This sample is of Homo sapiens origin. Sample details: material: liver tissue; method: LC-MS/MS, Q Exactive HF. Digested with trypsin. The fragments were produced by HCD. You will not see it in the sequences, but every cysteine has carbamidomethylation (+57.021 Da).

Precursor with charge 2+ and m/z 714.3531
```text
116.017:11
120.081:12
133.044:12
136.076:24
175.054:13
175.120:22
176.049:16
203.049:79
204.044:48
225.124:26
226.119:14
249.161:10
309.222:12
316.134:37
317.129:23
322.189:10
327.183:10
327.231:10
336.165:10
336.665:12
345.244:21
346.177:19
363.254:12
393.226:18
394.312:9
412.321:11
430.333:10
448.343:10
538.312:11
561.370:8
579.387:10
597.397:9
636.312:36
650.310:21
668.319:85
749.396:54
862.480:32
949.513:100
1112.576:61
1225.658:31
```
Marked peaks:
175.120,y(1)
322.189,y(2)
393.226,y(3)
636.312,y(5)
749.396,y(6)
862.480,y(7)
949.513,y(8)
1112.576,y(9)
1225.658,y(10)
203.049,b(1)
316.134,b(2)
175.054,a(1)
120.081,immonium F
133.044,immonium C(cam)
136.076,immonium Y
Sequence: (ac)-CLYSLINEAFR
Probability correct: 0.99
PTMs: acetylation on the N-terminus
Formula: C64H98N16O19S
Calculated mass: 1426.6915 Da
Matched intensity: 55%
Bond coverage: 9 of 10
Observed mass: 1426.692 Da